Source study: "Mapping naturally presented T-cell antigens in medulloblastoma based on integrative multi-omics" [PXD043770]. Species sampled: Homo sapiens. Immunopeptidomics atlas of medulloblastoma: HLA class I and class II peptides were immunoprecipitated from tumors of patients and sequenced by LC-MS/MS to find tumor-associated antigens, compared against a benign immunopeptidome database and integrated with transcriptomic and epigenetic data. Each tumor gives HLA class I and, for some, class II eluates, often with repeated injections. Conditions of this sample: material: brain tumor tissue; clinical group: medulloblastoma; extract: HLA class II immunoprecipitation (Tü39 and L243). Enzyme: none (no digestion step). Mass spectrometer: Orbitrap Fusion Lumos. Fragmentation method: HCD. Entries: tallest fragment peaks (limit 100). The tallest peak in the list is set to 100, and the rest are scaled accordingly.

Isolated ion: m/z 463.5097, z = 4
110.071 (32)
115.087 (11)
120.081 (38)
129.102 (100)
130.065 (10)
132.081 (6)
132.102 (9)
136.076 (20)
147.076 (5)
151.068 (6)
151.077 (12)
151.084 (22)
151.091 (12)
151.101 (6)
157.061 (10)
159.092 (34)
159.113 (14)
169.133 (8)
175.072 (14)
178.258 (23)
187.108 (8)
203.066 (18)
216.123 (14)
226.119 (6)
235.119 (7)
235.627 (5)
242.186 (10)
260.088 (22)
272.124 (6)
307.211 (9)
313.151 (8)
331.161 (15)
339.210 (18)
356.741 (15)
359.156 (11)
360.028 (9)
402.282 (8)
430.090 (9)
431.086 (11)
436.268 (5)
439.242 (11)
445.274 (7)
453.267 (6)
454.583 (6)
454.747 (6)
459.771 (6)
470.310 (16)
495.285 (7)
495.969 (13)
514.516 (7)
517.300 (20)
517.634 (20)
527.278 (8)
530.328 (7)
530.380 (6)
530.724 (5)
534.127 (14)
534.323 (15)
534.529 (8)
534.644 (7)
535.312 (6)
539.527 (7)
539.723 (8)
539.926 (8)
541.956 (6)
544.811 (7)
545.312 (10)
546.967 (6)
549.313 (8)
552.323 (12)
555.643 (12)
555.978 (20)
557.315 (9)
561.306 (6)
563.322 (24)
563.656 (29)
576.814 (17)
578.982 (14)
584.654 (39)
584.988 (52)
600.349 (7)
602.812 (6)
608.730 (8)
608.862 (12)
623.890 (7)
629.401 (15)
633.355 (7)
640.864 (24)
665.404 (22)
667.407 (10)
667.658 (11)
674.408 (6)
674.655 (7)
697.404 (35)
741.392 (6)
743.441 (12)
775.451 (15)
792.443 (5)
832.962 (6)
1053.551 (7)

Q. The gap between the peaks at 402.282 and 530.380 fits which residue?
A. The residue matching the gap of 128.098 is lysine (K), residue mass 128.095.

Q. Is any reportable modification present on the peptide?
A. Yes, it carries oxidation on M12.

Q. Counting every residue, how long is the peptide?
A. The peptide has 16 residues.

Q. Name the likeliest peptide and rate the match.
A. VSDGVIKVFNDM[+15.9949]KVRK, almost certain, 99%

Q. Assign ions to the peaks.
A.
| m/z | ion |
|---|---|
| 120.081 | immonium F |
| 129.102 | y1-H2O |
| 159.113 | a2 |
| 187.108 | b2 |
| 260.088 | int. SDG |
| 272.124 | int. DGV |
| 307.211 | y5-CH4SO^2 |
| 331.161 | a4 |
| 339.210 | y5^2 |
| 359.156 | b4 |
| 402.282 | y3 |
| 517.300 | y13^3 |
| 517.634 | y13^3 iso1 |
| 527.278 | y8^2 |
| 530.380 | y4 |
| 544.811 | y9-CH4SO^2 |
| 555.643 | y14^3 |
| 555.978 | y14^3 iso1 |
| 576.814 | y9^2 |
| 584.654 | y15^3 |
| 584.988 | y15^3 iso1 |
| 608.862 | y10-CH4SO^2 |
| 640.864 | y10^2 |
| 665.404 | y11-CH4SO^2 |
| 697.404 | y11^2 |
| 775.451 | y13^2 |
| 792.443 | y6 |
| 832.962 | y14^2 |
| 1053.551 | y8 |

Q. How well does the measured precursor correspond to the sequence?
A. Calculated m/z: 463.5094; error: +0.7 ppm.

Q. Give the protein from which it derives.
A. Cofilin-1 (CFL1, P23528), residues 7 to 22.

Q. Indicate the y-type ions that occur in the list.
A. y3, y4, y5, y6, y8, y9, y10, y11, y13, y14 and y15.